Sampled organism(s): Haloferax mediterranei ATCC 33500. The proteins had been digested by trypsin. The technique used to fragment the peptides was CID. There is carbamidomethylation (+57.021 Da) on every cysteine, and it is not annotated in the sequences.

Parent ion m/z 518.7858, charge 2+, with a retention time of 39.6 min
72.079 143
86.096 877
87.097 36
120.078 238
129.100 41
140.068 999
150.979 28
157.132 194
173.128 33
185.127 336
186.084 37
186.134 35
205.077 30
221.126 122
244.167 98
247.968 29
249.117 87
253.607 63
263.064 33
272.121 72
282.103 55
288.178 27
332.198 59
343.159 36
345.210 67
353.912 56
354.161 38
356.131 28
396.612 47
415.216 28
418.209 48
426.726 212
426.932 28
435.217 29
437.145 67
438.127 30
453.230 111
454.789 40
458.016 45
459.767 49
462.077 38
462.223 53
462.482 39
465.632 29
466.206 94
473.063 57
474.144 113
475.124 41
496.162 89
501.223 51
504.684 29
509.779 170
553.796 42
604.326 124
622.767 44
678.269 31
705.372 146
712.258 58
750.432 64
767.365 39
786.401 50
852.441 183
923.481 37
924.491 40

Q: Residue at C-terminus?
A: Lysine, K.

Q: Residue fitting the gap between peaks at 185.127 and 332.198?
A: The residue mass of phenylalanine (F) is 147.068, which matches the gap of 147.071.

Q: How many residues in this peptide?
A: Peptide length = 10 residues.

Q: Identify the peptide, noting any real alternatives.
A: LAFTSTATPK
Probability: 0.99
Other contenders: n/a

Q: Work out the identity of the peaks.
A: 86.096 [imm L/I], 120.078 [imm F], 129.100 [y1-H2O], 157.132 [a2], 185.127 [b2], 244.167 [y2], 332.198 [b3], 345.210 [y3], 418.209 [y8-NH3^2], 426.726 [y8^2], 453.230 [y9-H2O^2], 509.779 [precursor-H2O^2], 604.326 [y6], 705.372 [y7], 852.441 [y8], 923.481 [y9], 924.491 [y9 iso1]

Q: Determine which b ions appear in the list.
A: b2 and b3.

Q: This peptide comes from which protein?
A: Lipoprotein (HFX_1189, I3R3U2), residues 132 to 141.